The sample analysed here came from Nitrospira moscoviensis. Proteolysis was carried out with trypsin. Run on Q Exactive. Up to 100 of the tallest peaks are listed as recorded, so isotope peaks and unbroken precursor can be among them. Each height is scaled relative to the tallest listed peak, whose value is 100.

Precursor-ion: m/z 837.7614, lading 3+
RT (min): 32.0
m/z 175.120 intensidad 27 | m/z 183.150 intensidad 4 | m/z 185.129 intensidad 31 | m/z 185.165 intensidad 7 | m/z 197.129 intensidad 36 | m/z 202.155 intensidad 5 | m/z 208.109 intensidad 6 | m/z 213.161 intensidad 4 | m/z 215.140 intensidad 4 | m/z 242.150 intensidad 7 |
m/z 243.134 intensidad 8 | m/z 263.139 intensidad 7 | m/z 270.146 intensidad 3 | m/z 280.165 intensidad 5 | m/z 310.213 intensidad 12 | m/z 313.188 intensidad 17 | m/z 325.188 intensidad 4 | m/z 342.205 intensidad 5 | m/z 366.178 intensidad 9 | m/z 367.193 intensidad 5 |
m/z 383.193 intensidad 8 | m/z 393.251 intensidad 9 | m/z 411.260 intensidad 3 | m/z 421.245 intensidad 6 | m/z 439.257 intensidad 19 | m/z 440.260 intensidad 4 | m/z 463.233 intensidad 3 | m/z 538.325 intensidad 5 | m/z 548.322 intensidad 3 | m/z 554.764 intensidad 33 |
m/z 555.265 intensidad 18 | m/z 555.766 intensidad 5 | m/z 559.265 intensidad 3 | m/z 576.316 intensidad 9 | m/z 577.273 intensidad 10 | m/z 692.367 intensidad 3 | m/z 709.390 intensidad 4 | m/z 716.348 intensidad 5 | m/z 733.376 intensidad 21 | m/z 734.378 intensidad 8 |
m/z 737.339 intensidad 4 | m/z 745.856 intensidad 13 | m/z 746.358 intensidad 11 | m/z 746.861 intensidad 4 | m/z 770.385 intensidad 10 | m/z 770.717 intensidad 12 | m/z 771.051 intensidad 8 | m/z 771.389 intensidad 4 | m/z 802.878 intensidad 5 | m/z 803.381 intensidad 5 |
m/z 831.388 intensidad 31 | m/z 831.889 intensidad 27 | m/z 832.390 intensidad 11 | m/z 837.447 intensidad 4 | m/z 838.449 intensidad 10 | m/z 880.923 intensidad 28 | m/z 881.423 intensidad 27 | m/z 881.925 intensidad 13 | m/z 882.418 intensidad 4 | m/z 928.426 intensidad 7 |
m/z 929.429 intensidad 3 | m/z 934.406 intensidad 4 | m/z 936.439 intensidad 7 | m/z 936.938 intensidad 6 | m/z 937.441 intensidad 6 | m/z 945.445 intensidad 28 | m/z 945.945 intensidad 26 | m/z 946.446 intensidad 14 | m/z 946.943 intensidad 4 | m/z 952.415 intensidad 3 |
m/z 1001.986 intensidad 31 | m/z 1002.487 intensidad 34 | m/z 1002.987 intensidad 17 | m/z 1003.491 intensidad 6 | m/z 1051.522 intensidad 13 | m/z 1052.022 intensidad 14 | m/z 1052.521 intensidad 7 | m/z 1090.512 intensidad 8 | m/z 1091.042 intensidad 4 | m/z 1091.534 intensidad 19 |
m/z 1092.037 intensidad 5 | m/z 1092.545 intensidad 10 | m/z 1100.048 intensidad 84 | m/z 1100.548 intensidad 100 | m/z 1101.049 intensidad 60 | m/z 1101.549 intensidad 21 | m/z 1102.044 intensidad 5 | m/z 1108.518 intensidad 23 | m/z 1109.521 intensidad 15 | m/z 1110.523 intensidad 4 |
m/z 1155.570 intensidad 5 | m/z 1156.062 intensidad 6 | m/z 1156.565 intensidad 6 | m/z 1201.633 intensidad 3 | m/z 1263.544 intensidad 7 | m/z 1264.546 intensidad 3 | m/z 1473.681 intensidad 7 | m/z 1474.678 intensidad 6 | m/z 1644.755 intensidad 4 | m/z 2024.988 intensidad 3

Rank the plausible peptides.
ALQPVIEVGNPLGDYPDRSWER
Confidence: 0.99

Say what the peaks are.
1100.55 y19 2+ iso1, 1100.05 y19 2+, 1101.05 y19 2+ iso2, 197.13 internal-PV, 1002.49 y17 2+ iso1, 554.76 y8 2+, 185.13 b2, 831.39 y14 2+, 1001.99 y17 2+, 880.92 y15 2+, 175.12 y1, 881.42 y15 2+ iso1, 831.89 y14 2+ iso1, 1108.52 y8, 1101.55 y19 2+ iso3, 733.38 y5, 439.26 internal-PVIE, 1091.53 y19-NH3 2+, 555.27 y8 2+ iso1, 313.19 b3, 1002.99 y17 2+ iso2, 1109.52 y8 iso1, 1052.02 y18 2+ iso1, 1051.52 y18 2+, 881.93 y15 2+ iso2, 745.86 y12 2+, 310.21 internal-PVI, 832.39 y14 2+ iso2, 746.36 y12 2+ iso1, 1092.55 y19-NH3 2+ iso2, 577.27 y4, 243.13 internal-IE, 1090.51 y8-H2O, 383.19 internal-PLGD, 734.38 y5 iso1, 928.43 y7-NH3, 185.17 internal-VI-CO, 1263.54 y10-NH3, 1473.68 y12-NH3, 242.15 internal-LQ, 1052.52 y18 2+ iso2, 936.44 y16-H2O 2+, 1474.68 y12-NH3 iso1, 1156.06 y20-NH3 2+ iso1, 1003.49 y17 2+ iso3, 936.94 y16-H2O 2+ iso1, 1156.57 y20-NH3 2+ iso2, 937.44 y16-H2O 2+ iso2, 538.33 internal-PVIEV, 1155.57 y20-NH3 2+, 716.35 y5-NH3, 802.88 y13 2+, 555.77 y8 2+ iso2, 803.38 y13 2+ iso1, 367.19 y5 2+, 342.21 internal-VIE, 1092.04 y19-NH3 2+ iso1, 440.26 internal-PVIE iso1, 1091.04 y19-H2O 2+, 1110.52 y8 iso2, 1644.76 y14-NH3, 215.14 internal-IE-CO, 737.34 y12-NH3 2+, 882.42 y15 2+ iso3, 325.19 internal-QPV, 213.16 internal-VI, 746.86 y12 2+ iso2, 1264.55 y10-NH3 iso1, 929.43 y7-NH3 iso1, 559.27 y4-H2O

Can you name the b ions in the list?
b2 and b3.

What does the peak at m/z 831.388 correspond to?
mz=831.388; ion=y14 2+; description=the last 14 residues (GNPLGDYPDRSWER), charge 2+

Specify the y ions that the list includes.
y1, y4, y5, y8, y12, y13, y14, y15, y17, y18 and y19.

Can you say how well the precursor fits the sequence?
With a calculated m/z of 837.7591, the error comes to +2.8 ppm.